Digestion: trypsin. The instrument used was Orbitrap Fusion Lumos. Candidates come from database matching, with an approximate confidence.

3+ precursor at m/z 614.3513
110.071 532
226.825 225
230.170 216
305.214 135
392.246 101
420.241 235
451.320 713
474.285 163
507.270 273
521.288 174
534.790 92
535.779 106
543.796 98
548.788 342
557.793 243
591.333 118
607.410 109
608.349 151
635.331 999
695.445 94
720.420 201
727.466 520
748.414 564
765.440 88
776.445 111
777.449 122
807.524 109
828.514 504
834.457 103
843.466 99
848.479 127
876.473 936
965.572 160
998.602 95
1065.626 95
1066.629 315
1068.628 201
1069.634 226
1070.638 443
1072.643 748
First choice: [+304.2071]-SENIQHTLYK[+304.2071]
Probability correct: 0.99
Other candidates: none in contention
Formula: C70[13C]14H135N17[15N]4O24
Monoisotopic mass: 1840.0340 Da
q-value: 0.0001
Neutral mass: 1840.032 Da
Order not fixed by the main ion series: L8-Y9
Matched peaks: y1 = 451.32, y3 = 727.47, y4 = 828.51, y5 = 965.57, b1 = 392.25, b2 = 521.29, b3 = 635.33, b4 = 748.41, b5 = 876.47, b6^2 = 507.27, b7^2 = 557.79, y5-H2O^2 = 474.29, b7-H2O^2 = 548.79, a4 = 720.42, a5 = 848.48, prec-H2O^3 = 608.35, imm H = 110.07, tag ion = 305.21